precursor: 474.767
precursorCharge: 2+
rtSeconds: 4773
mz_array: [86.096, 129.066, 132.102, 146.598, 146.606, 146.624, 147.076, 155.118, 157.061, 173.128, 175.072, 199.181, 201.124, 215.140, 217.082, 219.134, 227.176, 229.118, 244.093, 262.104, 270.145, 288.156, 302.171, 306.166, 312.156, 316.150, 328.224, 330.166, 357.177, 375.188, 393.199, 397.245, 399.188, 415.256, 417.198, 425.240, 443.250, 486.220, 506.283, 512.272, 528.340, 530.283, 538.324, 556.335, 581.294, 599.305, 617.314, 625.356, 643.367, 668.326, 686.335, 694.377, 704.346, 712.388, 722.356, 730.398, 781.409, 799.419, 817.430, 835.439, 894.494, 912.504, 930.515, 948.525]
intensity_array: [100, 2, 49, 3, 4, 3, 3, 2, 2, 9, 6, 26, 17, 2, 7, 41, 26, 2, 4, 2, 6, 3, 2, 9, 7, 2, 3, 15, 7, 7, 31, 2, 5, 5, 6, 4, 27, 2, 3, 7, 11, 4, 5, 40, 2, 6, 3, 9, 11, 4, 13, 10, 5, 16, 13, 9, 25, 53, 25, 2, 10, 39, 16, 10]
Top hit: ILTDISSSL (prob. 99%)
Modified residues: none | Elemental formula: C41H73N9O16 | Theoretical neutral mass: 947.5175 Da | Explained intensity: 77% | Cleavages seen: 8 of 8 | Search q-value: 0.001 | Species: Homo sapiens | Order taken from the database: none
Peak labels: imm. L/I 86.096, b8-H2O 799.419, y1 132.102, y2 219.134, b5 556.335, y4 393.199, b4 443.250, a2 199.181, b2 227.176, b8 817.430, y2-H2O 201.124, b7-H2O 712.388, LTD internal 330.166, y7 722.356, a5 528.340, b6 643.367, p 948.525, y3 306.166, b6-H2O 625.356, b7 730.398, TD internal 217.082, y4-H2O 375.188, LTD-H2O internal 312.156, SS internal 175.072, TDIS internal 417.198, y7-H2O 704.346, b5-H2O 538.324, a4 415.256, b4-H2O 425.240, SSS-H2O internal 244.093, b3 328.224, SS-CO internal 147.076, y3-H2O 288.156, y5 506.283, DI internal 229.118, SS-H2O internal 157.061, LT internal 215.140, SSS internal 262.104, DIS internal 316.150, y8 835.439

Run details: Sample organism: Homo sapiens. There was no protease digestion in this experiment. For these measurements the instrument was Orbitrap Fusion.